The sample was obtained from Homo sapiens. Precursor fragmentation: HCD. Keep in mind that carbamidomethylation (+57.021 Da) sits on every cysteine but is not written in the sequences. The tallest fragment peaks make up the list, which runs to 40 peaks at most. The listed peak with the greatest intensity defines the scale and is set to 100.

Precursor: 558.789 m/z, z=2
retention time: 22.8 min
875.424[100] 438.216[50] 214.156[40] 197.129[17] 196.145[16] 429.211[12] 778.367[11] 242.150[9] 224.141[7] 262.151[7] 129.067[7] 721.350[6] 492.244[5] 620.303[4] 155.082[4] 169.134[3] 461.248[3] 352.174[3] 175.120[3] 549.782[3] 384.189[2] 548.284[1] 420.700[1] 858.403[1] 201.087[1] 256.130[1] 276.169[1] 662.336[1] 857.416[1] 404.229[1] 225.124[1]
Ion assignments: [(155.082, "internal-PG"), (175.120, "y(1)"), (214.156, "a(2)"), (224.141, "b(2)-H2O"), (225.124, "b(2)-NH3"), (242.150, "b(2)"), (256.130, "internal-PGT"), (262.151, "y(2)"), (352.174, "y(6)-H2O²⁺"), (384.189, "internal-PGTQ"), (429.211, "y(8)-H2O²⁺"), (438.216, "y(8)²⁺"), (492.244, "y(4)"), (549.782, "precursor-H2O²⁺"), (620.303, "y(5)"), (721.350, "y(6)"), (778.367, "y(7)"), (857.416, "y(8)-H2O"), (858.403, "y(8)-NH3"), (875.424, "y(8)")]
Plausible peptides:
1) QIPGTQTESR | 0.99
PTMs: none | Formula: C45H77N15O18 | Calculated mass: 1115.5571 Da | Explained intensity: 83% | Bond coverage: 7 of 9 | Measured neutral mass: 1115.563 Da